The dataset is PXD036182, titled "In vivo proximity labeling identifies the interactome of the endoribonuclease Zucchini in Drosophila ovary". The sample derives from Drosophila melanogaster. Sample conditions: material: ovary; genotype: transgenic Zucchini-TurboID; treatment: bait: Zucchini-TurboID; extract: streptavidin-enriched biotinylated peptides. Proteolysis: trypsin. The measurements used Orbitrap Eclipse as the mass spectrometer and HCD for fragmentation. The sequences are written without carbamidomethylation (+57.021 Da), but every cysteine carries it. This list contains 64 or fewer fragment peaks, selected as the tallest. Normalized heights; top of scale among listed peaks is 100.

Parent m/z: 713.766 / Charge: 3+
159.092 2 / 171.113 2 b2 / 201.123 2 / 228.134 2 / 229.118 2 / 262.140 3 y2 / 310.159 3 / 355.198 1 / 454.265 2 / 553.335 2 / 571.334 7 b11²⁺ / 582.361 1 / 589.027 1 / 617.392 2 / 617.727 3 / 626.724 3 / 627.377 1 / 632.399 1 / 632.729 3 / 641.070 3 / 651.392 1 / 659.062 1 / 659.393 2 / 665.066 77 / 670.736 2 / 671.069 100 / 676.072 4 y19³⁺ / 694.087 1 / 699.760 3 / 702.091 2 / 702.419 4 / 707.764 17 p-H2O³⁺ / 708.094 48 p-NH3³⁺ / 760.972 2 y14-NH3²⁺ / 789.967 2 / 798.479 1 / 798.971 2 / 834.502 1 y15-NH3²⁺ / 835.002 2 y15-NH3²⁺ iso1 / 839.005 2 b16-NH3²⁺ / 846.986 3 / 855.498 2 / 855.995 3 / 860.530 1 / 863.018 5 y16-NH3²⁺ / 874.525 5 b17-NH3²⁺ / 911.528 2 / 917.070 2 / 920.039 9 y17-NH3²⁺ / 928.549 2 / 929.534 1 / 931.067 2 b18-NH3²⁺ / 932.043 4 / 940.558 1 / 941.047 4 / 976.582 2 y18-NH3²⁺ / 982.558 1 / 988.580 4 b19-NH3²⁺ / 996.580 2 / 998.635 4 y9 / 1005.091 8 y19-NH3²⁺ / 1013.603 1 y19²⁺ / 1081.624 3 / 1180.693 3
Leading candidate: IGINGFGRIGRLVLRAAIDK - good
Modified residues: none | Formula: C96H167N31O24 | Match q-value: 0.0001 | Neutral mass: 2138.276 Da | Residues the ladder does not order: I3-R11, L12-I18, D19-K20